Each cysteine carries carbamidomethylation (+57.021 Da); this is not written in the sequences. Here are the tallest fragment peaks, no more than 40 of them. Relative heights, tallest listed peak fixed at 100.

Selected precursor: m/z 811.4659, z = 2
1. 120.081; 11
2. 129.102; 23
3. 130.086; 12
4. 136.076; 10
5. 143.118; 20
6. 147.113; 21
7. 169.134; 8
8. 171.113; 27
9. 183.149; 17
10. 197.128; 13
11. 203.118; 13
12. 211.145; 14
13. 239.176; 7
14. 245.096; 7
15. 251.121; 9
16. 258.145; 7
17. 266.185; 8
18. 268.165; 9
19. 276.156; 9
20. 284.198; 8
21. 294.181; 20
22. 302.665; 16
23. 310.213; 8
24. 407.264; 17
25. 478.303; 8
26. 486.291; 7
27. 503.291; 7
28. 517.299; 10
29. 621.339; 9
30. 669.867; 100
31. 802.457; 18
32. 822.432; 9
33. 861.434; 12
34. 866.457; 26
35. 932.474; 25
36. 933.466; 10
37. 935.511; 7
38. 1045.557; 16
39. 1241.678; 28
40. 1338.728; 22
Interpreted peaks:
147.113	y1+
276.156	y2+
517.299	y4+
861.434	y7+
932.474	y8+
1045.557	y9+
1241.678	y11+
621.339	y11++
1338.728	y12+
669.867	y12++
171.113	b2+
284.198	b3+
478.303	b5+
129.102	y1-H2O+
130.086	y1-NH3+
258.145	y2-H2O+
266.185	b3-H2O+
143.118	a2+
802.457	prec-H2O++
169.134	internal PV-CO
183.149	internal LP-CO
197.128	internal PV
211.145	internal LP
294.181	internal PPV
310.213	internal PVI
407.264	internal LPPV
Possible peptides:
* GLLPPVIASQELQEK (99%)
Monoisotopic mass: 1620.9087 Da | Error: +5.3 ppm | Backbone bonds with an ion: 10 of 14 | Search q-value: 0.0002 | Protein: Malic enzyme (LOC100833074, I1HL52) | Protein's organism: Brachypodium distachyon | Order taken from the database: G1-L2, S9-E11, L12-Q13

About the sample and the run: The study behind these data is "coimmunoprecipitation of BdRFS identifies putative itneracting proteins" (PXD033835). The sample derives from Brachypodium distachyon. Sample details: material: leaf; health: healthy; extract: co-immunoprecipitation eluate, in-gel trypsin digest. Digestion: trypsin. Fragmentation: HCD; instrument: Q Exactive HF.